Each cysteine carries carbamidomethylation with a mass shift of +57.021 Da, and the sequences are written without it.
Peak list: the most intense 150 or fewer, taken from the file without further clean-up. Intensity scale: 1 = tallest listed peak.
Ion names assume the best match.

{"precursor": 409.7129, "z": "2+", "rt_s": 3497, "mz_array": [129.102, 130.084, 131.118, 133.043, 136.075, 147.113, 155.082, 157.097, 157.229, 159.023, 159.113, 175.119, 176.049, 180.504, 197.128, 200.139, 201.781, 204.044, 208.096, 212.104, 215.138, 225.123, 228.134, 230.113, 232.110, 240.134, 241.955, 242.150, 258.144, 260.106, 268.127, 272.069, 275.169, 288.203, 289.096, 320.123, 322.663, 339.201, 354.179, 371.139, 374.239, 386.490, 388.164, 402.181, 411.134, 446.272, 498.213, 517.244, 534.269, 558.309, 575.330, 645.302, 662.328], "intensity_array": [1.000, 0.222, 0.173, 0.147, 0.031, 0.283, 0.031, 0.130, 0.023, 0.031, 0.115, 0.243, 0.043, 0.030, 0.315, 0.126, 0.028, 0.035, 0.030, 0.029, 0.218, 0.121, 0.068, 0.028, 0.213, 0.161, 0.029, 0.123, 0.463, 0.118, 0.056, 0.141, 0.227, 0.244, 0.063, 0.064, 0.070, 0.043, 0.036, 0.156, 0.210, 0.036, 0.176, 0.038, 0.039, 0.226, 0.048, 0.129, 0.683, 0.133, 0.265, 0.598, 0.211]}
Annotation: 147.11 [y1 +K] | 374.24 [y4 +LGG] | 662.33 [y7 +ACG] | 157.10 [b1 +[Carbamyl]-L] | 228.13 [b2 +A] | 388.16 [b3 +C] | 130.08 [y1-NH3] | 645.30 [y7-NH3] | 129.10 [a1] | 200.14 [a2] | 289.10 [internal-ACG] | 402.18 [internal-ACGL] | 133.04 [immonium C(cam)]
Best hit: [Carbamyl]-LACGLGGK (high, 90%)
PTMs: carbamylation on the N-terminus | Molecular formula: C33H59N11O11S | Monoisotopic mass: 817.4116 Da | Matched intensity: 39% | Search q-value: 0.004 | Stretches of unproven order: L5-G7

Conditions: Species sampled: Homo sapiens. Digestion of the proteins employed trypsin. MS used: Q Exactive.